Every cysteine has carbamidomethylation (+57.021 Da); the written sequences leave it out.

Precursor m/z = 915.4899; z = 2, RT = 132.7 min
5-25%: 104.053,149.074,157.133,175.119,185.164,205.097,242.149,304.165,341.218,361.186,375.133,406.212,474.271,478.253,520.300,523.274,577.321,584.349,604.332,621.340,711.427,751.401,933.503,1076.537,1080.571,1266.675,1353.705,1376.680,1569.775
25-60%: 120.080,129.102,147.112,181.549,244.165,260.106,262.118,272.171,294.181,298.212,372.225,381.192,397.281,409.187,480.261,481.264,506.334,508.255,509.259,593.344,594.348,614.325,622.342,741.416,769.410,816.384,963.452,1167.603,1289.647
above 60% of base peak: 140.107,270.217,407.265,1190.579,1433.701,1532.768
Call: K[Propionyl]LVGSVNLFSDENVPR
Certainty: good
Formula: C81H132N22O26; Mass error: -1.7 ppm; Intensity explained: 34%; Bonds covered: 11 of 15; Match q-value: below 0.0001; Protein match: Myb-binding protein 1A (MYBBP1A, Q9BQG0); Location: 231-246; Neutral mass: 1828.965 Da; Order taken from the database: K1-L2, S10-D11, E12-V14
Fragment ions: 120.080 = F immonium; 157.133 = a1; 175.119 = y1; 270.217 = a2; 272.171 = y2; 298.212 = b2; 397.281 = b3; 474.271 = VNLF internal; 614.325 = y5; 816.384 = y7; 963.452 = y8; 1076.537 = y9; 1190.579 = y10; 1289.647 = y11; 1376.680 = y12; 1433.701 = y13; 1532.768 = y14

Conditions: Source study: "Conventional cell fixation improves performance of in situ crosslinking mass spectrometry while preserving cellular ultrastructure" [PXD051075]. Species in the dataset: Escherichia coli and Homo sapiens. Live, formaldehyde-fixed or fixed+permeabilized A549 cells labeled with 1 mM NHS ester for 30 min, Tris-quenched, formaldehyde reversed by boiling, SP3 cleanup, trypsin digest, C18 ZipTip; nanoLC C18 50 cm, Orbitrap Eclipse DDA stepped HCD. Experimental condition: strain: A549; material: cells; treatment: 4% formaldehyde fixation; dose: 1 mM labeling reagent; time: 30 min labeling; medium: Ham's F-12K with 10% FBS. Peptides were produced with trypsin as the protease. Spectra were recorded on Orbitrap Eclipse using HCD fragmentation.